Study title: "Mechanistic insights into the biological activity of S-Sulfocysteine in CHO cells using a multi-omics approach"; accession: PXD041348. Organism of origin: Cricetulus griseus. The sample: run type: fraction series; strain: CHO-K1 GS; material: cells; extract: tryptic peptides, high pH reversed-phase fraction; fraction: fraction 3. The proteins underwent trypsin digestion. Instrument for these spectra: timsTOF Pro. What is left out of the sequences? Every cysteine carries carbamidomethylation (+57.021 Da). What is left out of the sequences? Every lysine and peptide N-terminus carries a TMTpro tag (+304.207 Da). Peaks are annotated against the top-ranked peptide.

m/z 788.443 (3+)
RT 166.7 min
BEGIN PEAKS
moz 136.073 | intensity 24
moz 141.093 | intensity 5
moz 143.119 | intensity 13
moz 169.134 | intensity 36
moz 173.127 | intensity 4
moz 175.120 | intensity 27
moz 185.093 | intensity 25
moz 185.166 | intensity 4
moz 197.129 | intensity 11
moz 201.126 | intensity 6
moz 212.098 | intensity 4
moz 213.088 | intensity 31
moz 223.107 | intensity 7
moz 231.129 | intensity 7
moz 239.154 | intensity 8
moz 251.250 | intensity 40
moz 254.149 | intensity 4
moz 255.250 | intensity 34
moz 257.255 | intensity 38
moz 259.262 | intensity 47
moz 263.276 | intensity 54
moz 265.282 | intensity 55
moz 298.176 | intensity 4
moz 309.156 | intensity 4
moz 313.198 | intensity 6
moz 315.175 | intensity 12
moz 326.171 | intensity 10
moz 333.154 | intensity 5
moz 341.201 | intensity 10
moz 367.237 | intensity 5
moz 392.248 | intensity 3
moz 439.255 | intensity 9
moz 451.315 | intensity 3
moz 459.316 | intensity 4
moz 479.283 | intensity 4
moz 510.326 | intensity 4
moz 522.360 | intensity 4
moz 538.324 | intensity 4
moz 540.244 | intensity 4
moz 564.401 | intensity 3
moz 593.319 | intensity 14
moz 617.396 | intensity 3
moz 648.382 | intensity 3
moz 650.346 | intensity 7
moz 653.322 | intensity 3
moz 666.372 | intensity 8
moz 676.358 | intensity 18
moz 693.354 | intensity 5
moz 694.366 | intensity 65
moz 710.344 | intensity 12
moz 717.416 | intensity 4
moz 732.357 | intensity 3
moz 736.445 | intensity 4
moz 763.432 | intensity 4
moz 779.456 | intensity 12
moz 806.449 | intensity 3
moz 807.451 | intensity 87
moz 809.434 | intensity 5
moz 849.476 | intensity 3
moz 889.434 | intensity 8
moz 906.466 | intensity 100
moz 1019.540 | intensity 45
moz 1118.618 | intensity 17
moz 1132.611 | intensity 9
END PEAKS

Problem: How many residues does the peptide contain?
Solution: It has 19 residues.

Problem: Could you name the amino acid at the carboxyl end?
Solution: It is arginine (R).

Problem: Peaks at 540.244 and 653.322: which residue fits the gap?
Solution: A gap of 113.078 fits leucine or isoleucine (L/I), residue mass 113.084.

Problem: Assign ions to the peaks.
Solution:
y1 +R	175.120
y4 +SYD	540.244
y5 +I	653.322
y6 +G	710.344
y8 +PV	906.466
y10 +VI	1118.618
b1 +S	392.248
b2 +S	479.283
b3 +N	593.319
b4 +T	694.366
b5 +I	807.451
b7 +PD	1019.540
b8 +I	1132.611
y8-NH3	889.434
b4-H2O	676.358
a4	666.372
a5	779.456
int. PV-CO	169.134
int. PD-CO	185.093
int. PV	197.129
int. PD	213.088
int. PVG	254.149
int. IPD	326.171
int. IPDI	439.255
int. PDILV	538.324
imm Y	136.073

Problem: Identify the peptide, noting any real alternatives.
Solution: SSNTIPDILVIPVGISYDR
Estimated confidence: 99%
Alternative assignments: nothing close

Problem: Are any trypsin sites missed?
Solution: The peptide contains none.

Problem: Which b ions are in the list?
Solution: b1, b2, b3, b4, b5, b7 and b8.

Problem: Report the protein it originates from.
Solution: Glycerol-3-phosphate acyltransferase 1, mitochondrial (I79_020697, G3IAR7), residues 481 to 499 (not unique: other genes encoding it, 1).

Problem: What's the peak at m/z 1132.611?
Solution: The ion b8 gives the peak at m/z 1132.611; it corresponds to the first 8 residues (SSNTIPDI), charge 1+.